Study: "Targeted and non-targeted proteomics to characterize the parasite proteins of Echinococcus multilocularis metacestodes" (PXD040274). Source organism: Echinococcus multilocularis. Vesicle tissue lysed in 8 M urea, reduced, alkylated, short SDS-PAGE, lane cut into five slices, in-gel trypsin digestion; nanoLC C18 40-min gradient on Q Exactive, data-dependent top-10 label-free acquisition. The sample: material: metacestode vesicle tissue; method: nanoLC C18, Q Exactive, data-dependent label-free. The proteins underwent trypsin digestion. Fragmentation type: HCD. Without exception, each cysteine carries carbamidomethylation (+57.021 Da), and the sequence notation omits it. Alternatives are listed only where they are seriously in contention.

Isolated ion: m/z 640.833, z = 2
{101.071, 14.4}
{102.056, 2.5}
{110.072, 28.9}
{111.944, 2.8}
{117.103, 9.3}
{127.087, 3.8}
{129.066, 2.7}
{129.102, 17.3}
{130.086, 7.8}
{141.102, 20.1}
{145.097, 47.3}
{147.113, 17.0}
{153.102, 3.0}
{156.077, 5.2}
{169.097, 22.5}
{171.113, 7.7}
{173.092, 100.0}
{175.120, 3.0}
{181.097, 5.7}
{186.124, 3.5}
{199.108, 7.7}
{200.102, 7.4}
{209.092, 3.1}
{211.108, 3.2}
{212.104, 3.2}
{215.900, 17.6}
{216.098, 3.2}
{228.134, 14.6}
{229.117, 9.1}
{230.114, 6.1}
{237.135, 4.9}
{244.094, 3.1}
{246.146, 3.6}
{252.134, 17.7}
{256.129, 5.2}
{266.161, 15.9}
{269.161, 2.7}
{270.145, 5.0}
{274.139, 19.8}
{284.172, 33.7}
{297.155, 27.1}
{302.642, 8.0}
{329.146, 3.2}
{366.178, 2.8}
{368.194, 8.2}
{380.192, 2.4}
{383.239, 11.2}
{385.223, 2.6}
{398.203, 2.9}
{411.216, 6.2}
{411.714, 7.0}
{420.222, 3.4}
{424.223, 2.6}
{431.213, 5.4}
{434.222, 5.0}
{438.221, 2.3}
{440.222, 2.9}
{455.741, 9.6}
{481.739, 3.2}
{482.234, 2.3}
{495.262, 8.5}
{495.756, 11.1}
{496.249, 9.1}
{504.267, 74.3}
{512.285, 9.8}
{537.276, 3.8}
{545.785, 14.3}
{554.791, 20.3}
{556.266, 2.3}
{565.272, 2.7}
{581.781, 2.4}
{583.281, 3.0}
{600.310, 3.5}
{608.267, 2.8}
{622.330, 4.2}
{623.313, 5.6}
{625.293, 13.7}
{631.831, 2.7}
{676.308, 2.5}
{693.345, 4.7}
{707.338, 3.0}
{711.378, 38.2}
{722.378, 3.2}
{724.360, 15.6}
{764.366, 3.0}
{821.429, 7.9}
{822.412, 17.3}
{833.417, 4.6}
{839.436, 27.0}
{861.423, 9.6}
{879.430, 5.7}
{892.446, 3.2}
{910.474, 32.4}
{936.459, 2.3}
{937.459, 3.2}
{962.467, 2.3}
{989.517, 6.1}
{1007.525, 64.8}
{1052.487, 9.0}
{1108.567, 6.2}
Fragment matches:
mz,ion
147.113,y1
284.172,y2
383.239,y3
512.285,y4
711.378,y6
839.436,y7
420.222,y7^2
910.474,y8
455.741,y8^2
1007.525,y9
504.267,y9^2
1108.567,y10
554.791,y10^2
173.092,b2
274.139,b3
129.102,y1-H2O
130.086,y1-NH3
266.161,y2-H2O
622.330,y5-H2O
821.429,y7-H2O
822.412,y7-NH3
411.216,y7-H2O^2
989.517,y9-H2O
495.756,y9-NH3^2
545.785,y10-H2O^2
256.129,b3-H2O
424.223,b5-H2O
623.313,b7-H2O
145.097,a2
246.146,a3
631.831,precursor-H2O^2
141.102,internal PA-CO
169.097,internal PA
171.113,internal TP-CO
181.097,internal TP-H2O
199.108,internal TP
200.102,internal AQ
211.108,internal EV-H2O
229.117,internal EV
237.135,internal VH
252.134,internal ATP-H2O
270.145,internal ATP
297.155,internal PAQ
329.146,internal AQE
366.178,internal EVH
368.194,internal PAQA
398.203,internal TPAQ
496.249,internal PAQAQ
625.293,internal PAQAQE
101.071,immonium Q
102.056,immonium E
110.072,immonium H
Matches:
  TATPAQAQEVHK - 99%
Formula: C54H89N17O19; Monoisotopic mass: 1279.6521 Da; From protein: Triosephosphate isomerase (EmuJ_000416400, A0A068XX27); Residues: 177-188; Residues the ladder does not order: T1-A2, A7-Q8